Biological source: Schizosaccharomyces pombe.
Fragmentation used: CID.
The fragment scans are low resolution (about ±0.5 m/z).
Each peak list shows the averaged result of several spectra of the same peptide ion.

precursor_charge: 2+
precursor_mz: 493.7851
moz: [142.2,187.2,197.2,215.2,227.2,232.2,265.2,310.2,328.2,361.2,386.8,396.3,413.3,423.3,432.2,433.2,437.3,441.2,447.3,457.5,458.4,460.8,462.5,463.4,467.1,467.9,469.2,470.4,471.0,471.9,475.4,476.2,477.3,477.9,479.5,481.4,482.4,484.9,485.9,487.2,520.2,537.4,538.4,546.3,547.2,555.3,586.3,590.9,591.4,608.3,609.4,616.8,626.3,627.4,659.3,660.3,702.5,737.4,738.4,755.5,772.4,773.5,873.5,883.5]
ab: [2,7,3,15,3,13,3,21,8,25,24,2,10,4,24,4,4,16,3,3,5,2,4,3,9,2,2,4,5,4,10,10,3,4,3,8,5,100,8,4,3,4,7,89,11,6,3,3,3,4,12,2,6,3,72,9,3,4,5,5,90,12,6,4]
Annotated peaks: a2 (187.2); b2-H2O (197.2); b2 (215.2); y2 (232.2); b3-H2O (310.2); b3 (328.2); y3 (361.2); y7++ (386.8); a4 (413.3); b4-H2O (423.3); y4 (432.2); y4 13C (433.2); b4 (441.2); parent-H2O++ (484.9); b5-H2O (537.4); b5-NH3 (538.4); y5 (546.3); y5 13C (547.2); b5 (555.3); b6-H2O (608.3); b6-NH3 (609.4); b6 (626.3); b6 13C (627.4); y6 (659.3); y6 13C (660.3); b7-H2O (737.4); b7-NH3 (738.4); b7 (755.5); y7 (772.4); y7 13C (773.5); y8 (873.5)
Potential peptides:
1. LTILNAEGR (99%)
Mods: none; Species: Schizosaccharomyces pombe; Order taken from the database: G8-R9